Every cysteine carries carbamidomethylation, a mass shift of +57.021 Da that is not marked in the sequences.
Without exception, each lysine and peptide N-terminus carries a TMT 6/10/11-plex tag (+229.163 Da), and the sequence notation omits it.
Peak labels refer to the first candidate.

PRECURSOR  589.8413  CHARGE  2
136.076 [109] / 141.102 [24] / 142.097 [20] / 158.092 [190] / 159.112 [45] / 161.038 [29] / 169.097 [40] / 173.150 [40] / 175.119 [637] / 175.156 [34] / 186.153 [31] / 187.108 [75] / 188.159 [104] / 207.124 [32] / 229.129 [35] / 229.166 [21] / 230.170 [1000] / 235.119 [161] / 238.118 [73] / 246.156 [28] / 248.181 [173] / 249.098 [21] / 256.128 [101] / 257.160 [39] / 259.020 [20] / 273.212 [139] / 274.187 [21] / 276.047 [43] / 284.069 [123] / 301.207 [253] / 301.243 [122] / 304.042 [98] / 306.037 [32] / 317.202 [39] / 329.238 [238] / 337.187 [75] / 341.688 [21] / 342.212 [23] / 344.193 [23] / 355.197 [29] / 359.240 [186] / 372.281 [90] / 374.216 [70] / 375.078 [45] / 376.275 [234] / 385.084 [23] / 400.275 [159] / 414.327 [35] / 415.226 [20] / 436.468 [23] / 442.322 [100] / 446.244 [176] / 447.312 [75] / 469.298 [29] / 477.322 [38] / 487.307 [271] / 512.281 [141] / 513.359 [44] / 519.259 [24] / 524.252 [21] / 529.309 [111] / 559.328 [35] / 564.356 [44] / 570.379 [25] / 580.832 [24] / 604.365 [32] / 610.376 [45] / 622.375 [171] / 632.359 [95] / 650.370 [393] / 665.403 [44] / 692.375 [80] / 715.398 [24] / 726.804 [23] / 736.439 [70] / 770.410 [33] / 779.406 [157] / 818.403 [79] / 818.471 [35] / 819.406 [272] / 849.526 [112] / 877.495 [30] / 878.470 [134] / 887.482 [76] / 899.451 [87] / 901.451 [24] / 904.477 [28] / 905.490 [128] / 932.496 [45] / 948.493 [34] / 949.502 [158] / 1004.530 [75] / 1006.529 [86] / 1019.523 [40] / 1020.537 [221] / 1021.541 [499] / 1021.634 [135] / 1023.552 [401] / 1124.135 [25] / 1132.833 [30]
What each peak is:
175.119 → y1
274.187 → y2
529.309 → y5
692.375 → y6
779.406 → y7
878.470 → y8
301.207 → b1
400.275 → b2
487.307 → b3
650.370 → b4
905.490 → b7
158.092 → y1-NH3
257.160 → y2-NH3
344.193 → y3-NH3
415.226 → y4-NH3
512.281 → y5-NH3
469.298 → b3-H2O
632.359 → b4-H2O
887.482 → b7-H2O
273.212 → a1
372.281 → a2
622.375 → a4
877.495 → a7
580.832 → prec-H2O++
238.118 → int. PAS-H2O
256.128 → int. PAS
355.197 → int. PASV
136.076 → immonium Y
230.170 → tag ion
Interpretation: AVSYPASVR
Estimated confidence: 0.99
Next best: none in contention
PTMs: only the fixed ones
Molecular formula: C50[13C]4H88N13[15N]O15
Theoretical neutral mass: 1177.6658 Da
Precursor mass error: +1.9 ppm
Cleavages seen: 6 of 8
Protein's organism: Homo sapiens
Observed mass: 1177.668 Da
Likely co-fragmented peptide: VLATSTK [z=2] - y1 376.275, b2 442.322, y2 477.322, b3 513.359, y3 564.356, y4 665.403, y5 736.439, y6 849.526

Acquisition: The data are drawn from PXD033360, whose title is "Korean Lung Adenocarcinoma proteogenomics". The material is from Homo sapiens. Experimental condition: material: lung tissue; clinical group: never-smoker lung adenocarcinoma without EGFR or ALK alteration; extract: tryptic peptides, high-pH reversed-phase fraction, global proteome; fraction: 19. The proteins underwent trypsin digestion. Acquisition: HCD on Q Exactive.